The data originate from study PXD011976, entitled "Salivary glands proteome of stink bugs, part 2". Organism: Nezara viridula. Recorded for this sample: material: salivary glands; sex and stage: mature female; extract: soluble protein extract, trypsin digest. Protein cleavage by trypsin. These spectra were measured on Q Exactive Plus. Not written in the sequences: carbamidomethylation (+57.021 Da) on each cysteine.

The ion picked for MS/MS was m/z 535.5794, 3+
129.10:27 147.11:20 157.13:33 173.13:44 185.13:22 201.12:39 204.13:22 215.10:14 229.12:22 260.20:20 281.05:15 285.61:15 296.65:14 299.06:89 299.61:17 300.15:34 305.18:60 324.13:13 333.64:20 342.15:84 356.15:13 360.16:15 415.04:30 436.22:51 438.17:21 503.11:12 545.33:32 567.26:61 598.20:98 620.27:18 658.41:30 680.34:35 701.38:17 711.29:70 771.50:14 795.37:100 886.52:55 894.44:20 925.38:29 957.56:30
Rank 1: DAHNCLVDLMMTGK
Conf.: confident, 99%
Molecular formula: C65H109N19O22S3; Precursor mass error: +0.4 ppm; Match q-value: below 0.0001; From protein: Eukaryotic translation initiation factor 3 subunit C (NEZAVI_LOCUS14530, A0A9P0HSJ9); Protein positions: 594-607; Order not shown by the fragments: D1-H3
Ions assigned: 147.11: y1, 204.13: y2, 305.18: y3, 436.22: y4, 567.26: y5, 680.34: y6, 795.37: y7, 894.44: y8, 324.13: b3, 438.17: b4, 598.20: b5, 299.61: b5++, 711.29: b6, 356.15: b6++, 925.38: b8, 129.10: y1-H2O, 201.12: internal DL-CO, 215.10: internal VD, 229.12: internal DL, 360.16: internal DLM